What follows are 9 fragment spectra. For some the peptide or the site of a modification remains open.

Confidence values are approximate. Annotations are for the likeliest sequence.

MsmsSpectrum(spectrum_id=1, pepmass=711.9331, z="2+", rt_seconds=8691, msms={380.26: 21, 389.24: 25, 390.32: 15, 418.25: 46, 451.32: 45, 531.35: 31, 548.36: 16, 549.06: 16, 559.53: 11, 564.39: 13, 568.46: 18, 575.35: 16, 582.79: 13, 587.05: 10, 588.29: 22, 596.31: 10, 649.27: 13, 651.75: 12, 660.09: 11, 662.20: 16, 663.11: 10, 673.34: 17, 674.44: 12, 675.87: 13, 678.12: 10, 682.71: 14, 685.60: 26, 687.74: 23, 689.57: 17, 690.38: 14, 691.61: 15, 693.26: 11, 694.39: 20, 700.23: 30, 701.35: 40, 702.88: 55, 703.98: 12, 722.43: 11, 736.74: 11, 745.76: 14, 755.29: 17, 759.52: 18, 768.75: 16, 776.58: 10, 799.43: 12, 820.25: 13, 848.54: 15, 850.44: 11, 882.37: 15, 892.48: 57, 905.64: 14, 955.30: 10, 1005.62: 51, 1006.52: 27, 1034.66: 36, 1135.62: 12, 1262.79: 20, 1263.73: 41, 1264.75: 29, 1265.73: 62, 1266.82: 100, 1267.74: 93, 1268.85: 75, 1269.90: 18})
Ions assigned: 892.48 = y8, 702.88 = p-H2O²⁺, 1005.62 = y9, 418.25 = b1, 701.35 = b4, 1034.66 = b7, 531.35 = b2, 1006.52 = y9 isotope, 389.24 = y3, 588.29 = b3, 575.35 = y5, 848.54 = b5, 905.64 = b6, 1135.62 = b8, 722.43 = y6
Likeliest peptide: (tmtpro)-LLGLFGETLR (confident)
Mass error: -3.5 ppm

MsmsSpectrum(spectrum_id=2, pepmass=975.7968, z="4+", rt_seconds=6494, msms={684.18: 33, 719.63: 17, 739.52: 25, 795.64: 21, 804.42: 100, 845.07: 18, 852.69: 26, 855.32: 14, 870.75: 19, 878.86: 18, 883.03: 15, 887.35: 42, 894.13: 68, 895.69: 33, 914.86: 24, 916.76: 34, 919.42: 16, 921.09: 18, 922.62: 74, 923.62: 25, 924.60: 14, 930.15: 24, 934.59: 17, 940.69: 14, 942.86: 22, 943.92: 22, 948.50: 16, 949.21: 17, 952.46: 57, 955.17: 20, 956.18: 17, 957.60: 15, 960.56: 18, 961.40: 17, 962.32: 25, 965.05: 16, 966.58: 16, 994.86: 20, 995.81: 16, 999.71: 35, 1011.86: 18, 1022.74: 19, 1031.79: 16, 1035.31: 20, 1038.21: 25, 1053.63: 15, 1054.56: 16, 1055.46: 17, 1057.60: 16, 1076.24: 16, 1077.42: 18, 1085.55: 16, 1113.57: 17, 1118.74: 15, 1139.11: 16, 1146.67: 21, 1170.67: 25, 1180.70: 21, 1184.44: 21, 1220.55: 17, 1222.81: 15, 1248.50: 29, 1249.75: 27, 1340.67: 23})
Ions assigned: 922.62 = y16²⁺, 952.46 = b14²⁺, 999.71 = y18²⁺, 916.76 = b13²⁺, 852.69 = b12²⁺, 739.52 = y5, 1184.44 = y22²⁺, 1035.31 = y19²⁺, 1085.55 = b17²⁺ or y28³⁺, 1118.74 = y8
Likeliest peptide: (tmtpro)-VEGGVK(tmtpro)GGQIGLQAPGLSVSGPQGHLESGSGK(tmtpro) (fairly confident)
Mass error: -2.7 ppm

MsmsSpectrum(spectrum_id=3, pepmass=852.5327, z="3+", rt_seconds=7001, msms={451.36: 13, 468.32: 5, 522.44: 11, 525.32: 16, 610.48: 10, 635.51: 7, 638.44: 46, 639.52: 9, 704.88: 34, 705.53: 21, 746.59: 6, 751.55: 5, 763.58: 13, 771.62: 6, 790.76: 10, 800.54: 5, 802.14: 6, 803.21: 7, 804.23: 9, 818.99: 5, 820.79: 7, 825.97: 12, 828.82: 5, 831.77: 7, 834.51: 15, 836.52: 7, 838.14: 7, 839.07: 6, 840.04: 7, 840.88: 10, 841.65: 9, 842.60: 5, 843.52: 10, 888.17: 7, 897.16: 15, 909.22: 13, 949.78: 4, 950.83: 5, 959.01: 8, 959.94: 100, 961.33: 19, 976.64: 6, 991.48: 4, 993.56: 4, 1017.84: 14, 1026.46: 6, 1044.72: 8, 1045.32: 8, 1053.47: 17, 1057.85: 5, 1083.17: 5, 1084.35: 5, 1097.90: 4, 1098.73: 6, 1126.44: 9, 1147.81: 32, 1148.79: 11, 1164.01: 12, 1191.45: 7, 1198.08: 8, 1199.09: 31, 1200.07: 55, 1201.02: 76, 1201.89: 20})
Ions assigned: 959.94 = y13²⁺, 638.44 = b3, 704.88 = b8²⁺, 1147.81 = y8, 961.33 = b13²⁺, 1053.47 = b15²⁺, 525.32 = b2, 897.16 = b12²⁺, 1017.84 = b14²⁺, 451.36 = y1, 763.58 = y4, 825.97 = y10²⁺, 522.44 = y2, 1148.79 = y8 isotope, 610.48 = a3, 790.76 = y9²⁺, 639.52 = b3 isotope, 804.23 = b10²⁺, 635.51 = y3, 746.59 = y4-NH3, 976.64 = b7, 468.32 = b1, 949.78 = y6
Likeliest peptide: (tmtpro)-YGIPIGAK(tmtpro)PTSVQLAK(tmtpro) (confident)
Mass error: +3.7 ppm

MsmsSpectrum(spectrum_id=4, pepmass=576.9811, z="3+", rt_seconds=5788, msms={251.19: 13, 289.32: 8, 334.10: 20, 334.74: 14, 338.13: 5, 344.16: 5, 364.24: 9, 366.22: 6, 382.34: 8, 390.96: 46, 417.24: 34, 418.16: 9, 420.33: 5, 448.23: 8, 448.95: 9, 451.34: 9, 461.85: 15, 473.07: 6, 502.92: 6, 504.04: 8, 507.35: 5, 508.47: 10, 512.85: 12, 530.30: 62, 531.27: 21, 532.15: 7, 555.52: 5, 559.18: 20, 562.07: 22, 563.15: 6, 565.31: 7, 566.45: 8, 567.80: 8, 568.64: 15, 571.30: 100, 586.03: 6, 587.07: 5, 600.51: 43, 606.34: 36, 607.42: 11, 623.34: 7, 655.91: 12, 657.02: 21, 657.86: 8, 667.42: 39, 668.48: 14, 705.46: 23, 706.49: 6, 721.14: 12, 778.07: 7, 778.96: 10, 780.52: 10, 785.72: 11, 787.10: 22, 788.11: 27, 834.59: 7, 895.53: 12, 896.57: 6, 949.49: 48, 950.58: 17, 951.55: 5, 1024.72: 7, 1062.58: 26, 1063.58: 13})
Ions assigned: 571.30 = p-H2O³⁺, 530.30 = y4, 949.49 = b6, 390.96 = y6²⁺, 600.51 = b8²⁺, 667.42 = y5, 606.34 = b3, 417.24 = y3, 1062.58 = b7, 705.46 = b4, 657.02 = b9²⁺, 531.27 = y4 isotope, 950.58 = b6 isotope, 668.48 = y5 isotope, 1063.58 = b7 isotope, 721.14 = b10²⁺, 895.53 = y7, 512.85 = y8²⁺, 607.42 = b3 isotope, 780.52 = y6, 418.16 = y3 isotope, 289.32 = y2, 448.23 = y7²⁺, 778.07 = b11²⁺, 834.59 = b5, 896.57 = y7 isotope, 706.49 = b4 isotope, 507.35 = b2, 420.33 = b1
Likeliest peptide: (tmtpro)-DSVVEDLHLQNR (confident)
Mass error: +5.1 ppm

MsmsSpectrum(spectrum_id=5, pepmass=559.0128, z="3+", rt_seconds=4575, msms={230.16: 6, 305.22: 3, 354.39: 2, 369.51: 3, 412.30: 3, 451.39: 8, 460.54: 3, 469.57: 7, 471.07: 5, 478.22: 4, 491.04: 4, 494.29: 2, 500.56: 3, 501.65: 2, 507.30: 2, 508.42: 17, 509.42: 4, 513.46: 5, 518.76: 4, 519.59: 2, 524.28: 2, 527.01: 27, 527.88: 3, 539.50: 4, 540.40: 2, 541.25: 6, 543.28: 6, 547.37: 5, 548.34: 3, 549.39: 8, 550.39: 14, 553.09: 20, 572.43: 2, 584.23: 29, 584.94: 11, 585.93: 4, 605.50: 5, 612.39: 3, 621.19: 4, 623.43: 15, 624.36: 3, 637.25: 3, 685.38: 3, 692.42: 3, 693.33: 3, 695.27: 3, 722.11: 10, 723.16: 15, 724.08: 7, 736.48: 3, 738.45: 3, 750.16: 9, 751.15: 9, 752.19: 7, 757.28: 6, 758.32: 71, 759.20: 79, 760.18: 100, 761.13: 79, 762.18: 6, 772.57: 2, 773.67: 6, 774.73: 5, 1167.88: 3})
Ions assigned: 584.23 = b5²⁺, 527.01 = b4²⁺, 553.09 = p-H2O³⁺, 508.42 = y2, 623.43 = y3, 451.39 = y1, 605.50 = y3-H2O, 509.42 = y2 isotope, 624.36 = y3 isotope, 1167.88 = b5, 738.45 = y4
Likeliest peptide: (tmtpro)-K(tmtpro)SLDDGK(tmtpro) (confident)
Mass error: +1.9 ppm

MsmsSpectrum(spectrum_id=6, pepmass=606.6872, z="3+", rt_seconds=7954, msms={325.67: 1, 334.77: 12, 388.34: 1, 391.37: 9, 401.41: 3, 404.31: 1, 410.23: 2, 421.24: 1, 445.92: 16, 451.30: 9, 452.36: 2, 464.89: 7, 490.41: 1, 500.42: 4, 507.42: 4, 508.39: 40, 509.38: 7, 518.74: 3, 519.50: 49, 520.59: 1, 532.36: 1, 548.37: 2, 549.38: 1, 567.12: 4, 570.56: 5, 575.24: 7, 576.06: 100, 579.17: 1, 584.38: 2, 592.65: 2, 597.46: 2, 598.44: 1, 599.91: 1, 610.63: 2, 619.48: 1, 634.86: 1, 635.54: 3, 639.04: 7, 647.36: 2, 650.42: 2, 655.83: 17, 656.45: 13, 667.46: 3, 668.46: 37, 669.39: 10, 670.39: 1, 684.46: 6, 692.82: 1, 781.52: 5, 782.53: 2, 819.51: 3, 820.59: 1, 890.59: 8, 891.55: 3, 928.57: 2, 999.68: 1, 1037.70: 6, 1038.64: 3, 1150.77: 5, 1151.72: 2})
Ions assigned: 576.06 = b8²⁺, 519.50 = b7²⁺, 508.39 = y2, 668.46 = y3, 655.83 = b9²⁺, 445.92 = b6²⁺, 334.77 = y3²⁺, 669.39 = y3 isotope, 451.30 = y1, 391.37 = y4²⁺, 890.59 = b6, 509.38 = y2 isotope, 464.89 = y5²⁺, 684.46 = b10²⁺, 1037.70 = b7, 781.52 = y4, 1150.77 = b8, 500.42 = y6²⁺, 401.41 = b5-H2O²⁺, 819.51 = b5, 891.55 = b6 isotope, 1038.64 = b7 isotope, 1151.72 = b8 isotope, 452.36 = y1 isotope, 782.53 = y4 isotope, 928.57 = y5, 820.59 = b5 isotope
Likeliest peptide: (tmtpro)-VQSSIAFLC(cam)GK(tmtpro) (confident)
Mass error: +1.7 ppm

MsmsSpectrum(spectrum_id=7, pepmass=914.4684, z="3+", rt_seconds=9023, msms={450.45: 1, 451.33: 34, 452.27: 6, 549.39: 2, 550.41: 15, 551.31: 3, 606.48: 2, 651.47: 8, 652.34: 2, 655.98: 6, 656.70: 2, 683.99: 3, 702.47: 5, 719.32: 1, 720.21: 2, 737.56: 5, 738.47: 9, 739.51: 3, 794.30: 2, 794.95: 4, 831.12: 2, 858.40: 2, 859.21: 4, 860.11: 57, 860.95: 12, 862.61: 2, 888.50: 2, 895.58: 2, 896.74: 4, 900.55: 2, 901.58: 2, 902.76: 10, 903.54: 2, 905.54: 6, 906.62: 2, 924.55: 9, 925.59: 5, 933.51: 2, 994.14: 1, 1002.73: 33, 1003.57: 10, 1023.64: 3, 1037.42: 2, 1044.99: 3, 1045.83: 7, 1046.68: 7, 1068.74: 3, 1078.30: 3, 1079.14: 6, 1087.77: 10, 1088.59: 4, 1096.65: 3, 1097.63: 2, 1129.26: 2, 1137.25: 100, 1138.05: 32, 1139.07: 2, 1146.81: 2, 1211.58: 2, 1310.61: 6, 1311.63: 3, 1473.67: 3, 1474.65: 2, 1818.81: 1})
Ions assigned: 1137.25 = b17-H2O²⁺, 860.11 = b12²⁺, 451.33 = y1, 1002.73 = b14²⁺, 550.41 = y2, 1087.77 = b16-H2O²⁺, 738.47 = y4, 924.55 = y5, 651.47 = y3, 1310.61 = b9, 452.27 = y1 isotope, 655.98 = b9²⁺, 925.59 = y5 isotope, 737.56 = b10²⁺, 1023.64 = y6, 1473.67 = b10, 551.31 = y2 isotope, 739.51 = y4 isotope, 1311.63 = b9 isotope, 794.30 = b11²⁺, 652.34 = y3 isotope, 1474.65 = b10 isotope, 900.55 = b13-H2O²⁺, 933.51 = b6, 1211.58 = b8
Likeliest peptide: (tmtpro)-AELDEAYDVYNMVWSTVK(tmtpro) (confident)
Mass error: -3.0 ppm

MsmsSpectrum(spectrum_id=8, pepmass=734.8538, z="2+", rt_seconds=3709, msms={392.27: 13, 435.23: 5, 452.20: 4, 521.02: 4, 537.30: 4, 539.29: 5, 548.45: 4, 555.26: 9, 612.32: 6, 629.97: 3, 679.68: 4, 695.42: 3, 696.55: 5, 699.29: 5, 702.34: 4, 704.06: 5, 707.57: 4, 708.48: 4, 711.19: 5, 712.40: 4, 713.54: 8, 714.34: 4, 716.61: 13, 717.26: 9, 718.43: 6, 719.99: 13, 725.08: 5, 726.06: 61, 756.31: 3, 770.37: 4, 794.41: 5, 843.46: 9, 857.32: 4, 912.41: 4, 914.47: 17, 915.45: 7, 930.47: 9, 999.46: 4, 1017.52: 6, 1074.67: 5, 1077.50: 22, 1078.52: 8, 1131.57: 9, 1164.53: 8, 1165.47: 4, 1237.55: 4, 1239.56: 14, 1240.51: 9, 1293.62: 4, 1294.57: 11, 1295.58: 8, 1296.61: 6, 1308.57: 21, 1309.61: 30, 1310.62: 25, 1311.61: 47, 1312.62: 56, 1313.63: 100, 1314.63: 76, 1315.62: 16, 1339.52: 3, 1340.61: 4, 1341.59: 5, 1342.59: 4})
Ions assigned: 726.06 = p-H2O²⁺, 1077.50 = y9, 392.27 = b1 or y3, 1294.57 = b9, 930.47 = y8, 843.46 = y7, 1078.52 = y9 isotope, 713.54 = a4, 1295.58 = b9 isotope, 912.41 = y8-H2O, 1237.55 = b8
Likeliest peptide: (tmtpro)-SFSDHAQC(cam)GR (leaning)

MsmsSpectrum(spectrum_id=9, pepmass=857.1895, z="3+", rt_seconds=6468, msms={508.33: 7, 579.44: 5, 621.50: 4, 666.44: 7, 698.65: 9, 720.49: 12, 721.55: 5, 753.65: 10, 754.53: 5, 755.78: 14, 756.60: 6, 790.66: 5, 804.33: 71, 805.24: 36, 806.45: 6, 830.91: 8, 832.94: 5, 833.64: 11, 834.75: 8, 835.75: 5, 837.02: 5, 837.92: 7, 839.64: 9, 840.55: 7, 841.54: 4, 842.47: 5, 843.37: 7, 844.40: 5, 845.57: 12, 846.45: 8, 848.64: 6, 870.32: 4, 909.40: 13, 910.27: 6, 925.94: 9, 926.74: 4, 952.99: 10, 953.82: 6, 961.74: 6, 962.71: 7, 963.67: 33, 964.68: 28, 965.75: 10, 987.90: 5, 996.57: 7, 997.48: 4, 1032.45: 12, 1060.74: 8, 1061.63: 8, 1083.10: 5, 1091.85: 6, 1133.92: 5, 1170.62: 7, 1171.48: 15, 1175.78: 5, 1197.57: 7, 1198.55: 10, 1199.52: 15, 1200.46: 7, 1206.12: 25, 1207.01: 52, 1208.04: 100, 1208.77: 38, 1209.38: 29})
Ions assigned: 804.33 = b10²⁺, 963.67 = y7, 755.78 = y9²⁺, 909.40 = b12²⁺, 1032.45 = y15²⁺, 720.49 = b4, 833.64 = b5, 952.99 = b13²⁺, 753.65 = y5, 925.94 = y13²⁺, 698.65 = y8²⁺, 1060.74 = b8, 666.44 = y4, 508.33 = y2, 961.74 = b7, 848.64 = y6-H2O, 754.53 = y5 isotope, 579.44 = y3, 721.55 = b4 isotope, 621.50 = b3
Likeliest peptide: (tmtpro)-TTNVLGAVNK(tmtpro)PLSSAGK(tmtpro) (confident)
Mass error: +1.8 ppm

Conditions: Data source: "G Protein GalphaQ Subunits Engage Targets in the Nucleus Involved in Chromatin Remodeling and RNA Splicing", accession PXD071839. Sample: Homo sapiens. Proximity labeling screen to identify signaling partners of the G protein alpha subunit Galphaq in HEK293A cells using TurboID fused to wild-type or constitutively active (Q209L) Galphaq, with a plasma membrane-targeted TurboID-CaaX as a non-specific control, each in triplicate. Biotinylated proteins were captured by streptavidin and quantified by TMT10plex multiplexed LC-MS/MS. Sample conditions: strain: HEK293A; material: cells; extract: streptavidin pulldown of biotinylated proteins; multiplexed conditions: Galphaq(Q209L)-TurboID, Galphaq(wild type)-TurboID, TurboID-CaaX control. The peptides result from digestion with trypsin. Instrument and fragmentation method: Orbitrap Fusion, CID. Fragment masses are of low resolution, good to about 0.5 m/z.